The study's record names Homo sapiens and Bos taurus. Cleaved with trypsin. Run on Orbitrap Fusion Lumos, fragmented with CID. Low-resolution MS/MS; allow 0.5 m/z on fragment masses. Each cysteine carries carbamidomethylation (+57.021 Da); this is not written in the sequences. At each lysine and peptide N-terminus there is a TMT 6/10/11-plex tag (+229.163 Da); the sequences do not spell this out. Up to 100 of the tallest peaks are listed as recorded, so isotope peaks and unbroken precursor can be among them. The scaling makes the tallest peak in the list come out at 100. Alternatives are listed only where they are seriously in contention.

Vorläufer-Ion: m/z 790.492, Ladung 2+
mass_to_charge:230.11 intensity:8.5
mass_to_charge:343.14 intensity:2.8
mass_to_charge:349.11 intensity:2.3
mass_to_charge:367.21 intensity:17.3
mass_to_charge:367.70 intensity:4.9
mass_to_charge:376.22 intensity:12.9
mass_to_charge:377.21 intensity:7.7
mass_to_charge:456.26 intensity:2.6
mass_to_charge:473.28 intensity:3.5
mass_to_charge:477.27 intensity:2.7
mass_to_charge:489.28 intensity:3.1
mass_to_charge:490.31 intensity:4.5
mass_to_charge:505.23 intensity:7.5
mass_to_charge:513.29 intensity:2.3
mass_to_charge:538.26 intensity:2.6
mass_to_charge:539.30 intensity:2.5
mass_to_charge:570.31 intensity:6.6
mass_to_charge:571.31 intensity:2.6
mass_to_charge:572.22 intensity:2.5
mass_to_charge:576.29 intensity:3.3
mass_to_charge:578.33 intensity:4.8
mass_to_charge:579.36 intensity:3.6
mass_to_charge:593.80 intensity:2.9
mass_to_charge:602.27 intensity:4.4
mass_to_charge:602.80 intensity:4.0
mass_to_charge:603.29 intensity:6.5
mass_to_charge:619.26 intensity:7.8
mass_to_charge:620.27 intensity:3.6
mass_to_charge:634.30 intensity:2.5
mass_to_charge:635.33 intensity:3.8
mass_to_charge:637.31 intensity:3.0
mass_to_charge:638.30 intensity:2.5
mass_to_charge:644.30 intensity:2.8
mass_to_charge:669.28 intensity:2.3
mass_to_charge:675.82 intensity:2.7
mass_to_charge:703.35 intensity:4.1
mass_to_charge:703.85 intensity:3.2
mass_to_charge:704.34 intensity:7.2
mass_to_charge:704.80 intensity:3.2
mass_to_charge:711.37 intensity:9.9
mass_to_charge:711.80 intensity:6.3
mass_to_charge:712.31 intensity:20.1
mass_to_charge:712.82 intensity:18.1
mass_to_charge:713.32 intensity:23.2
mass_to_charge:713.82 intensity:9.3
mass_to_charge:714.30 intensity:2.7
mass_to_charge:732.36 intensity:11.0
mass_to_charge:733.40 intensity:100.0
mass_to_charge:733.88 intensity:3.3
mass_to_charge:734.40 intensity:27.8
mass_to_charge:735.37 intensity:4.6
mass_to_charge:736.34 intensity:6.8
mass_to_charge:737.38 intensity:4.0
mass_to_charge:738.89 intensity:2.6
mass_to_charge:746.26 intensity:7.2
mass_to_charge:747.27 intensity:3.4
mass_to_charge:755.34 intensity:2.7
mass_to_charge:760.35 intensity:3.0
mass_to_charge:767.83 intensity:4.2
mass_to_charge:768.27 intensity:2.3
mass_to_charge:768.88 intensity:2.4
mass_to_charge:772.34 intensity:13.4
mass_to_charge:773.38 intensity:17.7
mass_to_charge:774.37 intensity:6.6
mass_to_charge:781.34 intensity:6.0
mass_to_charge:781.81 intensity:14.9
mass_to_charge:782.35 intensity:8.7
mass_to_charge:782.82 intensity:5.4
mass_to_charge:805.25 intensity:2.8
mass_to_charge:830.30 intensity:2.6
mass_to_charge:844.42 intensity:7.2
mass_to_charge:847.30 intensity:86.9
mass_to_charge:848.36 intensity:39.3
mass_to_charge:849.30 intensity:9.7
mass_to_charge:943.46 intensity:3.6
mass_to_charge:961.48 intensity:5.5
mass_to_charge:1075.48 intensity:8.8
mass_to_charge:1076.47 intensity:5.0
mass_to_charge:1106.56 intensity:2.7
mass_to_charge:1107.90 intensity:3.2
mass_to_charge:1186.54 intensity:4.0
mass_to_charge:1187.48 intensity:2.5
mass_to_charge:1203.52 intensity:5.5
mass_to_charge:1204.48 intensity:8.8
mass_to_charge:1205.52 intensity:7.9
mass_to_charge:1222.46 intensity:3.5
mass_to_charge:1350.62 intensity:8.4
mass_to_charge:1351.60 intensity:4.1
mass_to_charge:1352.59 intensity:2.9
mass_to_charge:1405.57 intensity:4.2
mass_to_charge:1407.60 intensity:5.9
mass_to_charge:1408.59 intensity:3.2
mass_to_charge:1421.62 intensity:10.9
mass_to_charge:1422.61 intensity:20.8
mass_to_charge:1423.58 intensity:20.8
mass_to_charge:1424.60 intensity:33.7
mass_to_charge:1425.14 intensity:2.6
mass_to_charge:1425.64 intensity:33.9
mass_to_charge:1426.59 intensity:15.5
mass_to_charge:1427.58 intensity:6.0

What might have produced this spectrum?
FQNLDKK, 0.95

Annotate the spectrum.
349.11  a1
376.22  y1
477.27  a2
505.23  b2
619.26  b3
620.27  b3 isotope
732.36  b4
733.40  y2
782.35  prec-NH3++
847.30  b5
943.46  y4-H2O
961.48  y4
1075.48  y5
1076.47  y5 isotope
1203.52  y6
1204.48  b6
1205.52  b6 isotope

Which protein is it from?
Actin-related protein 2/3 complex subunit 1B (ARPC1B, O15143, Homo sapiens), residues 302 to 308; the same sequence is also encoded elsewhere (other genes: 2).